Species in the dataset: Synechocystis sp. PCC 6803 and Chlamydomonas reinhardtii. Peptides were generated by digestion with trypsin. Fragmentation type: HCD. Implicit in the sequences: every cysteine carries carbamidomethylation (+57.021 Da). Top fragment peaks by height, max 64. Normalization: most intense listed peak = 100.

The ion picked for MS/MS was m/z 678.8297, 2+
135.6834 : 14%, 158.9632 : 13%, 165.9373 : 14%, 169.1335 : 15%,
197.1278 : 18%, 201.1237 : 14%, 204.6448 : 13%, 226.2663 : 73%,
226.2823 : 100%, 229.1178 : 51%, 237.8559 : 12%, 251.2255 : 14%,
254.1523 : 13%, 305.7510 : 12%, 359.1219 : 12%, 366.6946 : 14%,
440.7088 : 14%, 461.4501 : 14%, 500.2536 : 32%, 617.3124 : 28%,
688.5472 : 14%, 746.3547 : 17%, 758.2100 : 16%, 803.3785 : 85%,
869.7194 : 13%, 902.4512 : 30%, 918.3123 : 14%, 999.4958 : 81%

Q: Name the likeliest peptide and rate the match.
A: LDEPVGEGTHFR
Certainty: 99%
Could also be: n/a

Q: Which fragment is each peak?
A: 617.3124 -> y(5), 746.3547 -> y(6), 803.3785 -> y(7), 902.4512 -> y(8), 999.4958 -> y(9), 500.2536 -> y(9)++, 229.1178 -> b(2), 201.1237 -> a(2), 169.1335 -> internal PV-CO, 197.1278 -> internal PV

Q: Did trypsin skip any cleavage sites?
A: Missed sites: 0.

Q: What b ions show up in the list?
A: b2.

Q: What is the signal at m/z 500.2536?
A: It is y(9)++ at m/z 500.2536: the last 9 residues (PVGEGTHFR), charge 2+.

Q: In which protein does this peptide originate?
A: Prohibitin (CHLRE_12g519350v5, A8J633, Chlamydomonas reinhardtii), residues 54 to 65.